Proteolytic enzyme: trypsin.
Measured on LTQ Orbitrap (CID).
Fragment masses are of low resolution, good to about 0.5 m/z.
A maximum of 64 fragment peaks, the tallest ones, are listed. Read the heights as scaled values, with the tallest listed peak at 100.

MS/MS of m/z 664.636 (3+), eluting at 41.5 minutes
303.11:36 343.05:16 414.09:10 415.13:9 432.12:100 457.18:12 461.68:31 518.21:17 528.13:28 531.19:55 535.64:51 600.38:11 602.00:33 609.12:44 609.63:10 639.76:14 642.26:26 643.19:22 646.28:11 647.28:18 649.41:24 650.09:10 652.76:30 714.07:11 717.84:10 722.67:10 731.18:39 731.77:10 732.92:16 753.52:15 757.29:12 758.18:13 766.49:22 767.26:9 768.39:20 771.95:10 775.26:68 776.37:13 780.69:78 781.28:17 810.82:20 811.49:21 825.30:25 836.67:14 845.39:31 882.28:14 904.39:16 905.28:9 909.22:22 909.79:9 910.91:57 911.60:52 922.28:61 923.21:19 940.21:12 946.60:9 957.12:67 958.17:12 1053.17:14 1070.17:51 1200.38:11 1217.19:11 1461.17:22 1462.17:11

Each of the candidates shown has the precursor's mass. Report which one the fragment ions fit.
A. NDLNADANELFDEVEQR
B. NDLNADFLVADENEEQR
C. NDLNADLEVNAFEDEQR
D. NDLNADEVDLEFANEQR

NDLNADANELFDEVEQR, choice A. Matched b and y ions per candidate: 21 for A, 11 for B, 10 for C and 11 for D.

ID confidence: confident, 99%
Peak labels: 303.11 -> y2, 343.05 -> b3, 414.09 -> y3-H2O, 432.12 -> y3, 457.18 -> b4, 461.68 -> y7²⁺, 518.21 -> y8²⁺, 528.13 -> b5, 531.19 -> y4, 535.64 -> b10²⁺, 600.38 -> b11-H2O²⁺, 609.12 -> b11²⁺, 639.76 -> y10²⁺, 642.26 -> y5-H2O, 714.07 -> b7, 731.18 -> b13²⁺, 732.92 -> y12²⁺, 757.29 -> y6-H2O, 768.39 -> y13²⁺, 771.95 -> b14-H2O²⁺, 775.26 -> y6, 776.37 -> y6 iso1, 780.69 -> b14²⁺, 825.30 -> y14²⁺, 845.39 -> b15²⁺, 882.28 -> y15²⁺, 904.39 -> y7-H2O, 909.22 -> b16²⁺, 922.28 -> y7, 923.21 -> y7 iso1, 1200.38 -> b11-NH3